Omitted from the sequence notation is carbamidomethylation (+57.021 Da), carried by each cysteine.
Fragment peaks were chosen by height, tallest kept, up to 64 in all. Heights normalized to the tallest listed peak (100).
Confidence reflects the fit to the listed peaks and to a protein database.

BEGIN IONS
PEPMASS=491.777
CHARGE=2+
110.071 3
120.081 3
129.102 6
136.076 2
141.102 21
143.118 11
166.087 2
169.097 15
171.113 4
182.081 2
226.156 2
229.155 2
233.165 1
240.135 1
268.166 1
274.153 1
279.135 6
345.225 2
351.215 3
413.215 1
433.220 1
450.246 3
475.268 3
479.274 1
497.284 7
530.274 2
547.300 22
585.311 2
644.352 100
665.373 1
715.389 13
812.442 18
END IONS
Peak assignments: y1 at 166.087; y3 at 450.246; y4 at 547.300; y4^2+ at 274.153; y5 at 644.352; y6 at 715.389; y7 at 812.442; b2 at 171.113; b3 at 268.166; y3-NH3 at 433.220; y4-NH3 at 530.274; a2 at 143.118; internal-PA-CO at 141.102; internal-PA at 169.097; internal-PPR at 351.215; internal-PPRQ at 479.274; imm F at 120.081
Possible sequences:
  AVPAPPRQF | near certain
Calculated monoisotopic mass: 981.5396 Da; Intensity explained: 85%; Bonds covered: 6 of 8; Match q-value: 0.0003; Protein's organism: Caenorhabditis elegans; Neutral mass: 981.539 Da; Order not fixed by the main ion series: A1-V2, R7-Q8

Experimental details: Source species: Caenorhabditis elegans. Sample details: strain: syp-4::ha(ie29); gfp::cosa-1(meIs8); genotype: HA-tagged SYP-4, GFP-tagged COSA-1; material: meiotic nuclei from germline; time: young adult (48 hours after L1); medium: peptone-enriched nematode growth medium with E. coli OP50; treatment: bait: anti-HA antibody (SYP-4::HA); extract: anti-HA immunoprecipitation, in-gel digestion. The peptides come from proteins digested with chymotrypsin.